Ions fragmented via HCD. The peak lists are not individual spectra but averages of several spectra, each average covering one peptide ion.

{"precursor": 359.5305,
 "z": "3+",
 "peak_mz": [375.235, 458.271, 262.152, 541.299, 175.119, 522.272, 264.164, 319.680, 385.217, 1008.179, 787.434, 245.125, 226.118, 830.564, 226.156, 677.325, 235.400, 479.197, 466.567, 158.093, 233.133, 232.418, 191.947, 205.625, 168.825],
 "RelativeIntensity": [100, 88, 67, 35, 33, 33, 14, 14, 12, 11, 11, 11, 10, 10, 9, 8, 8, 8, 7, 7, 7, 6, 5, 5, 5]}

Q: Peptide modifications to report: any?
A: Yes, the peptide has oxidation on M6.

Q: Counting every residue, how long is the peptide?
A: The peptide has 9 residues.

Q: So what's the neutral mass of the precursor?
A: M = (m/z − 1.00728) × 3 = 1075.570 Da.

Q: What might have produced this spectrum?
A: PKDTLM(+15.99)ISR
Est. probability: 99%

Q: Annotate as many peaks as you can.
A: {"375.235": "y3", "458.271": "y4-64", "262.152": "y2", "175.119": "y1", "522.272": "y4", "787.434": "y7-64", "245.125": "y2-17", "226.156": "b2", "158.093": "y1-17"}